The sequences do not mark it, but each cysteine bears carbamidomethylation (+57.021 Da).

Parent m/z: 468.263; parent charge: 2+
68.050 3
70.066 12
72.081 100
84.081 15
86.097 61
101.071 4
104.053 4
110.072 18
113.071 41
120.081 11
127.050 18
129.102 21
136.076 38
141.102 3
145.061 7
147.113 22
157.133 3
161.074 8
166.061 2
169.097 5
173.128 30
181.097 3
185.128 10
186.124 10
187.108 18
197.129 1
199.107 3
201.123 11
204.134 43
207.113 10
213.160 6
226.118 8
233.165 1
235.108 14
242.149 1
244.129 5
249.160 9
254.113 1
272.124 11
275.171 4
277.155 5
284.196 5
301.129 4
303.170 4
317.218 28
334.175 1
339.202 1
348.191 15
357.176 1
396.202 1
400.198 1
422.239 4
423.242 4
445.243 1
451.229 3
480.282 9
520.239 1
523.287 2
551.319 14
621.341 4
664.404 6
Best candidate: GDVLAYLGK
Posterior probability: 0.99
Lower-ranked matches: none
Modified residues: none
Molecular formula: C43H70N10O13
Theoretical neutral mass: 934.5124 Da
Backbone bonds with an ion: 6 of 8
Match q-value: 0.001
Protein: Pyruvate dehydrogenase complex protein X component, mitochondrial (PDX1, P16451)
Residues: 204-212
Taxon: Saccharomyces cerevisiae
Residues the ladder does not order: G1-V3
What each peak is:
72.081 imm. V
84.081 imm. K-NH3
86.097 imm. L/I
129.102 y1-H2O
136.076 imm. Y
145.061 a2
147.113 y1
157.133 internal LA-CO
185.128 internal LA
186.124 y2-H2O
187.108 y2-NH3
204.134 y2
207.113 internal AY-CO
213.160 internal VL
235.108 internal AY
244.129 a3
249.160 internal YL-CO
254.113 b3-H2O
272.124 b3
277.155 internal YL
284.196 internal VLA
317.218 y3
334.175 internal YLG
348.191 internal LAY
480.282 y4
551.319 y5
664.404 y6

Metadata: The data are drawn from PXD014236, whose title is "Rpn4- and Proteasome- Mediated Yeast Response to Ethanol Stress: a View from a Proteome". The sample material stems from Saccharomyces cerevisiae. Sample conditions: medium: YPD. Proteolysis: trypsin. Instrument of acquisition: Q Exactive HF.